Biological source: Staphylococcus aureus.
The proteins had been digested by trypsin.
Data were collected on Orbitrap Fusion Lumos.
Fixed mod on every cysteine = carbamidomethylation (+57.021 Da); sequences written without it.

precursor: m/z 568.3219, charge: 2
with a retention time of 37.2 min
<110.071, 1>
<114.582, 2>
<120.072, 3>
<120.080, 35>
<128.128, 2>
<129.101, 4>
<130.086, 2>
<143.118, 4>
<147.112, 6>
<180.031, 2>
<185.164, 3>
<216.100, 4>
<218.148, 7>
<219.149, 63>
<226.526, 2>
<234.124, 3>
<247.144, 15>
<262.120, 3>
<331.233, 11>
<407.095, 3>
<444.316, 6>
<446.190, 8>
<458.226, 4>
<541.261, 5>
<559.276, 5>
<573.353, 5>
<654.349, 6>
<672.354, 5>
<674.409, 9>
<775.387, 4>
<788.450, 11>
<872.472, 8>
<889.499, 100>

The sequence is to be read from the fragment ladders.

The neutral mass is 1134.629 Da for the 2+ precursor at m/z 568.3219.

Reading the y ions from the C-terminus, with water plus a proton (19.018) as the start:
y1 147.112: +128.094 = K
y2 218.148: +71.036 = A
y3 331.233: +113.085 = L/I
y4 444.316: +113.083 = L/I
y5 573.353: +129.037 = E
y6 674.409: +101.056 = T
y7 788.450: +114.041 = N
y8 889.499: +101.049 = T
Step from the last y ion to MH+: 246.14 = possibly F + V

These steps get as far as [246.14]TNTELLAK, leaving the gaps open. Leu and Ile weigh the same, so both are written L.

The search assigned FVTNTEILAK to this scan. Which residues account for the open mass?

FV weighs 246.137, for the gap of 246.14.
Calculated mass 1134.628 Da; observed 1134.629 Da.

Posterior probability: 99%
Interpreted peaks: 120.080 is immonium F, 129.101 is y(1)-18, 130.086 is y(1)-17, 147.112 is y(1), 218.148 is y(2), 219.149 is a(2), 247.144 is b(2), 331.233 is y(3), 444.316 is y(4), 446.190 is internal TNTE, 458.226 is internal NTEI, 573.353 is y(5), 674.409 is y(6), 788.450 is y(7), 872.472 is y(8)-17, 889.499 is y(8)